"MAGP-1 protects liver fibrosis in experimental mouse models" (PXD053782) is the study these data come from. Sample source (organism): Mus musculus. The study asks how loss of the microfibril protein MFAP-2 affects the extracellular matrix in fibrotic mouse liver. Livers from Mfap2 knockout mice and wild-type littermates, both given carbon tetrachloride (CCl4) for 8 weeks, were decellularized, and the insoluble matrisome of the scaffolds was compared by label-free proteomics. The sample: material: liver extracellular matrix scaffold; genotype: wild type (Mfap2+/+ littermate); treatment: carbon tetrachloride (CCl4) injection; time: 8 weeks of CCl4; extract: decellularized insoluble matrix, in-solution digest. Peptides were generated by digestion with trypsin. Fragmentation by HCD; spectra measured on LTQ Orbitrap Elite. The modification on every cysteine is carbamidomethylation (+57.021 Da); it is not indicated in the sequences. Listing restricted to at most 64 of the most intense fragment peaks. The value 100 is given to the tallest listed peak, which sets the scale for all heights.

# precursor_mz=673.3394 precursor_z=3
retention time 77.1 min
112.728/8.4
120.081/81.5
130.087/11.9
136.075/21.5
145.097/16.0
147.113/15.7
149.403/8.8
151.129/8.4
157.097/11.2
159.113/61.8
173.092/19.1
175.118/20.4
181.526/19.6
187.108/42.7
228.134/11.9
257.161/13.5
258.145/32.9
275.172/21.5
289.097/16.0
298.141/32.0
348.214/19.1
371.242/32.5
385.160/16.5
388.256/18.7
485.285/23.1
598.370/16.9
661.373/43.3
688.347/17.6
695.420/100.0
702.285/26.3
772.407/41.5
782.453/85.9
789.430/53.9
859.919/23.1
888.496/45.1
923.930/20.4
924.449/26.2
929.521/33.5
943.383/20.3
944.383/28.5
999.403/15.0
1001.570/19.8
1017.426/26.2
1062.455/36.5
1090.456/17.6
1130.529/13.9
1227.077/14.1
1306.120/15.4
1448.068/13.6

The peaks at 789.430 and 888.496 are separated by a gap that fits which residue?
Spacing 99.066 -> valine (V), residue mass 99.068.

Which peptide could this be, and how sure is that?
SVACGSASPAELVQCLLQK
Estimated confidence: 99%

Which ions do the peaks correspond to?
y1-17 (130.087), y1 (147.113), a2 (159.113), b2 (187.108), y2-18 (257.161), b3 (258.145), y2 (275.172), int. ACG (289.097), int. PAE (298.141), y3 (388.256), y5 (661.373), b8-18 (702.285), y14^2+ (772.407), y6 (789.430), y7 (888.496), b11 (1017.426)